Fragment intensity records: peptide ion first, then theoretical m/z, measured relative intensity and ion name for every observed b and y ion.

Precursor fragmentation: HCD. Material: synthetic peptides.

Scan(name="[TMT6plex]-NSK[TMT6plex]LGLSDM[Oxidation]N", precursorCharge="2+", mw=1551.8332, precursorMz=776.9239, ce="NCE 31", mzs=[280.096,344.213,431.245,479.808,536.350,579.866,637.379,652.261,710.897,765.345,788.503,901.587,958.609,1071.693,1158.725,1209.635,1273.752], intensities=[30,40,10,60,160,90,999,10,160,20,50,40,40,60,20,30,50], label=["y2","b1","b2","b5²⁺","b6²⁺","b7²⁺","b8²⁺","y6","b9²⁺","y7","b3","b4","b5","b6","b7","y9","b8"])

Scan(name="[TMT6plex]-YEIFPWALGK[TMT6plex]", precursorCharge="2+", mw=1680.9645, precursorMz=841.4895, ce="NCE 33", mzs=[376.276,393.234,433.297,450.779,522.276,524.313,546.381,617.418,635.360,782.429,803.498,879.481,900.550,1047.619,1065.561,1136.598,1160.703,1249.682,1289.745,1306.703], intensities=[180,300,480,40,759,30,320,230,729,869,100,30,999,260,60,90,100,60,60,20], label=["y1","b1","y2","y6²⁺","b2","y7²⁺","y3","y4","b3","b4","y5","b5","y6","y7","b6","b7","y8","b8","y9","b9"])

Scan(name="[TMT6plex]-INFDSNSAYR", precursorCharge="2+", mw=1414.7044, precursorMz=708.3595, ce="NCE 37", mzs=[175.119,338.182,343.254,409.219,457.297,496.251,604.366,610.294,697.326,719.393,806.425,812.353,920.468,959.422,1007.500,1073.465,1078.537], intensities=[639,90,330,90,290,100,140,60,999,589,190,110,200,90,190,380,150], label=["y1","y2","b1","y3","b2","y4","b3","y5","y6","b4","b5","y7","b6","y8","b7","y9","b8"])

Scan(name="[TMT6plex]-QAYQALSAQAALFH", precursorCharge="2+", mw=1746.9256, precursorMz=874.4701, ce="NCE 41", mzs=[156.077,303.145,358.229,416.229,429.266,487.266,558.303,592.329,720.388,791.425,904.509,991.541,1062.578,1190.637,1261.674,1332.711], intensities=[999,240,200,30,240,140,20,270,500,629,290,170,70,70,40,20], label=["y1","y2","b1","y3","b2","y4","y5","b3","b4","b5","b6","b7","b8","b9","b10","b11"])

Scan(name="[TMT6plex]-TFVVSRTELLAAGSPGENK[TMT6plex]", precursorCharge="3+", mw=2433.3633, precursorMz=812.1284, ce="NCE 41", mzs=[331.218,376.276,387.221,460.282,478.286,490.319,575.327,577.355,619.361,631.869,688.411,723.930,759.448,763.455,773.435,787.959,831.475,860.468,917.489,973.033,988.526,1059.563,1149.646,1262.731], intensities=[400,719,190,100,440,619,440,559,180,240,250,300,140,210,999,170,80,140,250,60,220,130,90,70], label=["b1","y1","y5²⁺","b6²⁺","b2","y2","b8²⁺","b3","y3","b9²⁺","b10²⁺","b11²⁺","b12²⁺","b5","y5","b13²⁺","b14²⁺","y6","y7","b17²⁺","y8","y9","b8","b9"])

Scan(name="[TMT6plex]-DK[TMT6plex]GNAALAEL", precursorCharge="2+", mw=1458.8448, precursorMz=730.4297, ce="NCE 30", mzs=[132.102,261.145,332.182,345.197,472.782,508.300,564.843,600.361,664.882,873.519,944.557,1015.594,1115.662,1128.678,1199.715], intensities=[10,20,20,90,200,779,999,859,889,20,30,50,20,40,30], label=["y1","y2","y3","b1","b5²⁺","b6²⁺","b7²⁺","b8²⁺","b9²⁺","b4","b5","b6","y9","b7","b8"])

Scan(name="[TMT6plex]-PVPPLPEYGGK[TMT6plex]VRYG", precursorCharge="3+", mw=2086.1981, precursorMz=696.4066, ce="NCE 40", mzs=[239.103,327.223,395.204,426.291,483.290,494.272,523.344,564.822,677.869,733.481,734.411,782.938,831.464,908.552,959.576,965.573,1128.636,1257.679,1354.732,1467.816,1564.869,1661.921], intensities=[10,40,10,999,20,10,40,130,270,100,40,120,310,20,10,80,70,30,220,20,50,30], label=["y2","b1","y3","b2","y7²⁺","y4","b3","y8²⁺","y10²⁺","b5","y11²⁺","y12²⁺","y13²⁺","y6","b7","y7","y8","y9","y10","y11","y12","y13"])

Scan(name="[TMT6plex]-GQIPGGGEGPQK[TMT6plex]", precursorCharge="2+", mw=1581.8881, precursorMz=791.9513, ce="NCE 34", mzs=[287.192,376.276,415.250,528.334,584.830,601.387,625.387,658.409,682.409,739.430,787.451,796.451,844.473,901.494,925.494,958.516,982.516,1055.568,1168.652,1207.627], intensities=[130,220,999,959,30,110,10,270,30,30,30,20,30,50,80,50,30,589,40,20], label=["b1","y1","b2","b3","y10²⁺","y3","b4","y4","b5","b6","y5","b7","y6","y7","b8","y8","b9","y9","y10","b11"])